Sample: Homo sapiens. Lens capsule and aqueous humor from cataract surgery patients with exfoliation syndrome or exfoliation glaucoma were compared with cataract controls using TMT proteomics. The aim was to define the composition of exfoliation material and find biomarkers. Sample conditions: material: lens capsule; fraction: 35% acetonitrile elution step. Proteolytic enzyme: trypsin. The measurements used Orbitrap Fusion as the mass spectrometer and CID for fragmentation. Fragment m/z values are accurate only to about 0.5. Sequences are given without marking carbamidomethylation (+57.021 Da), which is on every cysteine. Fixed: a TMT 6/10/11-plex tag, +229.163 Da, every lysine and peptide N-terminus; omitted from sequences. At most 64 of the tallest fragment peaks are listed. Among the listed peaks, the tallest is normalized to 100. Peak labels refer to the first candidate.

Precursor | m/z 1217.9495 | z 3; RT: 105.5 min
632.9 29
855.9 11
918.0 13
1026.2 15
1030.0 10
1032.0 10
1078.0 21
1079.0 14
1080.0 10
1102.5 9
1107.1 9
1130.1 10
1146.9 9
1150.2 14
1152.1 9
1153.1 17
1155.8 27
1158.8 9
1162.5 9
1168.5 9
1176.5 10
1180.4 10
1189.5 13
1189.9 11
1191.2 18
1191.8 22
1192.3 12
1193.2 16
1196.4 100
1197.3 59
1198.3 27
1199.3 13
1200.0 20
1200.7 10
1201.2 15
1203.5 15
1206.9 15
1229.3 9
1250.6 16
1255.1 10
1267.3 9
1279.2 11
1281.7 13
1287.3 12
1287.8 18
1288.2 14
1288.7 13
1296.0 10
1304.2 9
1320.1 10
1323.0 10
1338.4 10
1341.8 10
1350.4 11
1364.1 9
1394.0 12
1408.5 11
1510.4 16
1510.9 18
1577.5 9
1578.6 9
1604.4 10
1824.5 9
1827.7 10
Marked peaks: 632.9 (y6), 918.0 (y8 +WV), 1078.0 (y9 +C), 1191.2 (y10 +L), 855.9 (y15^2), 1026.2 (b7), 1196.4 (b9 +GL), 1577.5 (b13), 1287.8 (b22^2), 1079.0 (y9 isotope), 1197.3 (b9 isotope), 1578.6 (b13 isotope)
Best match: ILVQDDLGLPNGLTFDAFSSQLCWVDAGTNR (confidence 0.90)
Mods: only the fixed ones
Calculated monoisotopic mass: 3650.8242 Da
Error: +0.7 ppm
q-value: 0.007
Taxon: Homo sapiens
Neutral mass: 3650.827 Da
Order not shown by the fragments: I1-L7, G8-L9, P10-L13, T14-D16, A17-Q21, W24-V25, D26-R31